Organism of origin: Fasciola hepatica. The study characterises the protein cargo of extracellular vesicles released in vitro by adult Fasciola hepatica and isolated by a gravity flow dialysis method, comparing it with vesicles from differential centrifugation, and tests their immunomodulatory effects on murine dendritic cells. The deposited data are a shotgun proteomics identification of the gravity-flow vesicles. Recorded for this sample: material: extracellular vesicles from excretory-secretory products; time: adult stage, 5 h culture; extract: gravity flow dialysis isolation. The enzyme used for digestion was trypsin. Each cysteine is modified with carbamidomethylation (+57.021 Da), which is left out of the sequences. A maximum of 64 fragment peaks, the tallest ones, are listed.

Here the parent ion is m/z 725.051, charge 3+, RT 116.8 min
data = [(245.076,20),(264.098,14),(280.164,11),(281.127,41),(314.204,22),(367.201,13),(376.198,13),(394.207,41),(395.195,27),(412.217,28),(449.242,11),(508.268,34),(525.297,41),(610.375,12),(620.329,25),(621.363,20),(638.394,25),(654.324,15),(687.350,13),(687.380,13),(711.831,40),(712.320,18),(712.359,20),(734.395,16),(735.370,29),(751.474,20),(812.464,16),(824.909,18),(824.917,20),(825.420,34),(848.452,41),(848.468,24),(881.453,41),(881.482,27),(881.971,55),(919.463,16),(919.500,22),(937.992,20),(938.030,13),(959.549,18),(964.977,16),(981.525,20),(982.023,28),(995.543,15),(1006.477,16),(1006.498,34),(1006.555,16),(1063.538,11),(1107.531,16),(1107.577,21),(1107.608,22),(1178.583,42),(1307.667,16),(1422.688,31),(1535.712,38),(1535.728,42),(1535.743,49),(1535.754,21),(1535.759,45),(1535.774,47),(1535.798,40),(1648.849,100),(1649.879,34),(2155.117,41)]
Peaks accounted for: {"245.076": "int DE", "281.127": "b3-H2O+", "394.207": "b4-H2O+", "395.195": "b4-NH3+", "412.217": "b4+", "508.268": "b5-NH3+", "525.297": "b5+", "620.329": "y5+", "621.363": "b6-NH3+", "638.394": "b6+", "654.324": "y12++", "711.831": "y13++", "735.370": "y6+", "751.474": "b7+", "824.917": "y15++", "825.420": "y15++ isotope", "848.452": "y7+", "881.453": "y16++", "919.500": "y8+", "937.992": "y17++", "981.525": "y18++", "982.023": "y18++ isotope", "995.543": "b9+", "1006.498": "y9+", "1107.577": "y10+", "1178.583": "y11+", "1307.667": "y12+", "1422.688": "y13+", "1535.754": "y14+", "1535.798": "b15-H2O+", "1648.849": "y15+"}
Sequence: NPSLLLLDEATSALDTKSER - 99%
Modified residues: none
Elemental formula: C92H157N25O35
Calculated mass: 2172.1274 Da
Explained intensity: 56%
Bonds covered: 14 of 19
Source protein: ATP-binding cassette sub-family B member (D915_001064, A0A4E0RJ38)
Residues: 265-284
Taxon: Fasciola hepatica
Observed mass: 2172.131 Da
Order not fixed by the main ion series: N1-P2, T16-R20